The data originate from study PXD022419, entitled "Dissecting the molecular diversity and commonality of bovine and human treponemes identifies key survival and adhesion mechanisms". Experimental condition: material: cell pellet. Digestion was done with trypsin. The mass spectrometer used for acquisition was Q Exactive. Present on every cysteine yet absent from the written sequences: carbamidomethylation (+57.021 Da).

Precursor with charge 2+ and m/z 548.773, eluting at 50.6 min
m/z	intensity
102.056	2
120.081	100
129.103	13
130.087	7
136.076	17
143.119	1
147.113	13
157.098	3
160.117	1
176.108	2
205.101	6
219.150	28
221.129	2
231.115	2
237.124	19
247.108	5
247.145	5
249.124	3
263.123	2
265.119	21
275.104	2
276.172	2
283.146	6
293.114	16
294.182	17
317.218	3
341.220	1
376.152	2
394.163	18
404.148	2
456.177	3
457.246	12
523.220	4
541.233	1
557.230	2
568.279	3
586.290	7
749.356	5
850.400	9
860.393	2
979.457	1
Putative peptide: VFTYEYFK
Conf.: 0.99
Calculated monoisotopic mass: 1095.5277 Da | Intensity explained: 91% | Protein: Lipoprotein (HMPREF9195_00249, A0AA87NRG9) | Measured neutral mass: 1095.531 Da | Residues whose order the peaks leave open: V1-F2
Annotation:
* 102.056 = imm E
* 120.081 = imm F
* 129.103 = y1-H2O
* 130.087 = y1-NH3
* 136.076 = imm Y
* 147.113 = y1
* 219.150 = a2
* 221.129 = int(FT-CO)
* 231.115 = int(FT-H2O)
* 237.124 = int(TY-CO)
* 247.108 = int(TY-H2O)
* 247.145 = b2
* 249.124 = int(FT)
* 265.119 = int(TY)
* 275.104 = int(YE-H2O)
* 276.172 = y2-H2O
* 293.114 = int(YE)
* 294.182 = y2
* 376.152 = int(TYE-H2O)
* 394.163 = int(TYE)
* 456.177 = int(YEY)
* 457.246 = y3
* 541.233 = int(FTYE)
* 557.230 = int(TYEY)
* 568.279 = y4-H2O
* 586.290 = y4
* 749.356 = y5
* 850.400 = y6
* 979.457 = y7-H2O